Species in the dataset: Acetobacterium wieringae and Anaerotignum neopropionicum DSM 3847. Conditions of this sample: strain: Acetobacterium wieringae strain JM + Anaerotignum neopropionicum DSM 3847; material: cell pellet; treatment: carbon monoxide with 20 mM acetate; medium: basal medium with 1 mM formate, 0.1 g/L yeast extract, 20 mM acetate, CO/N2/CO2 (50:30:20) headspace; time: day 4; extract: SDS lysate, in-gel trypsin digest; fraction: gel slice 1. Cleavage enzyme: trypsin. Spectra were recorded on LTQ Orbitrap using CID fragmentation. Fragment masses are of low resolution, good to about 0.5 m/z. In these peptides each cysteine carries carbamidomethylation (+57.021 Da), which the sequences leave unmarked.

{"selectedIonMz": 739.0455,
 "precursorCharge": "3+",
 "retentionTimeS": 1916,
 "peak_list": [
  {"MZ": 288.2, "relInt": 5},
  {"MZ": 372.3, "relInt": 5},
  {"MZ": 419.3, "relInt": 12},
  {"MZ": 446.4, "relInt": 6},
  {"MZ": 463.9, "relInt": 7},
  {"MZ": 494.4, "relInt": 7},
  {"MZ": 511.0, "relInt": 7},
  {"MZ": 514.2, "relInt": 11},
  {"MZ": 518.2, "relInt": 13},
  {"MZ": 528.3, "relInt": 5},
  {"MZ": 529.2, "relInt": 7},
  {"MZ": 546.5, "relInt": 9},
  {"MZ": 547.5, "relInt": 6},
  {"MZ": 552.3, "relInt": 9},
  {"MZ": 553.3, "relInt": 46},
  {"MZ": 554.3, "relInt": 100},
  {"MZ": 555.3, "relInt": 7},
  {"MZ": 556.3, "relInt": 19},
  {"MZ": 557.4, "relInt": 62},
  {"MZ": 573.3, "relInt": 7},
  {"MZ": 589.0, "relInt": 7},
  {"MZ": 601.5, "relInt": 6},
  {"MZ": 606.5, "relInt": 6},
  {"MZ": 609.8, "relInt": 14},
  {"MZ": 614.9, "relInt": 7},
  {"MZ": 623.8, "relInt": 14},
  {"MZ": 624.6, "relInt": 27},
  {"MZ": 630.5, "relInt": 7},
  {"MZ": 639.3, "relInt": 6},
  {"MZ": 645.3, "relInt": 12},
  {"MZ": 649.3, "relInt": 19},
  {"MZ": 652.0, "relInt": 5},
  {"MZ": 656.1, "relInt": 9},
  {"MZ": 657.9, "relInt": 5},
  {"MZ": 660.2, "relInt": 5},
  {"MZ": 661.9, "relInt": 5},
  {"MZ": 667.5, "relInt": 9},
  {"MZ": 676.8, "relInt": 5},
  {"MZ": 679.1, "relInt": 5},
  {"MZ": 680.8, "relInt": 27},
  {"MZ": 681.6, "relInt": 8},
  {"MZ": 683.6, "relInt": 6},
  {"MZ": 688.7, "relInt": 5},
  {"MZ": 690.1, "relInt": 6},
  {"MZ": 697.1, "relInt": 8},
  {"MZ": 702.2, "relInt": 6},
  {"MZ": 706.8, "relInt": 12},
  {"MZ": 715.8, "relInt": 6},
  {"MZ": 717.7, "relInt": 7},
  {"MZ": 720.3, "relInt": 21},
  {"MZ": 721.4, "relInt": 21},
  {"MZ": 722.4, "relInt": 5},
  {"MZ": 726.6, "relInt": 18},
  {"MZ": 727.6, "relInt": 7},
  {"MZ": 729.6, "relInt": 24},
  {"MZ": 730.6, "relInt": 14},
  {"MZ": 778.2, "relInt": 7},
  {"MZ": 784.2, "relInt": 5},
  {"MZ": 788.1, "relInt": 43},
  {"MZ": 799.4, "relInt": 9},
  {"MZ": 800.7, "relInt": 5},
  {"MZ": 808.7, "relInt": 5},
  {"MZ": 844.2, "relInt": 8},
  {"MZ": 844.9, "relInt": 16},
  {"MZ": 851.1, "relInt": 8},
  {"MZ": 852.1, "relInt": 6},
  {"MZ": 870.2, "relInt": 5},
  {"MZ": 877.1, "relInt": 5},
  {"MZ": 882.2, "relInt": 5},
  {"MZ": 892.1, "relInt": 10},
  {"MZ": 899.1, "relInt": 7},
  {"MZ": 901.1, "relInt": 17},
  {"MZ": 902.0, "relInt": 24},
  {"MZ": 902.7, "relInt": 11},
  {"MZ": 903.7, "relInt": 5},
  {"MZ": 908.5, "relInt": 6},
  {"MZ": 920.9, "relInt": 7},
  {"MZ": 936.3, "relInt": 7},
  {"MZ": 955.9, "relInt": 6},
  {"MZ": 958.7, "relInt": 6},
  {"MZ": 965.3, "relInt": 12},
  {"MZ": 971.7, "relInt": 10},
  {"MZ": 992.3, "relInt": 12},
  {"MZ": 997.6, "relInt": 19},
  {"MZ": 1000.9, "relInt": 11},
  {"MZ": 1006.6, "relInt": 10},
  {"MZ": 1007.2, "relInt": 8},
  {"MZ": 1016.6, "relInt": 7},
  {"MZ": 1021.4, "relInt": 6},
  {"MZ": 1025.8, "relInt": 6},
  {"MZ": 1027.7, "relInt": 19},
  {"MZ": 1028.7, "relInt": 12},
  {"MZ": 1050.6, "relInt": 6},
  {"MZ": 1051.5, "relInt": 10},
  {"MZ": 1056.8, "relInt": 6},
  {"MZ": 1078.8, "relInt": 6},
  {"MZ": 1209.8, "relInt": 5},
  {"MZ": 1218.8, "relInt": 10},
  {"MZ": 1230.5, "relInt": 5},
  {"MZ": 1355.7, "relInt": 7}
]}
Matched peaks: y2 at 288.2, y3 at 419.3, y4 at 518.2, y5 at 649.3, y6 at 778.2, y8 at 1006.6, y10^2 at 609.8, y11^2 at 667.5, y13^2 at 788.1, y14^2 at 844.9, y15^2 at 908.5, y16^2 at 965.3, y17^2 at 1000.9, y18^2 at 1051.5, b5 at 528.3, b9 at 997.6, b11 at 1209.8, y9-18^2 at 552.3, y14-18^3 at 557.4
Rank 1: ITANQLIKDPDNNEMVMIR
Conf.: near certain, 99%
Modified residues: none
Elemental formula: C93H159N27O31S2
Theoretical neutral mass: 2214.1137 Da
Matched intensity: 25%
Precursor neutral mass: 2214.115 Da
Order taken from the database: I7-K8, P10-D11, I18-R19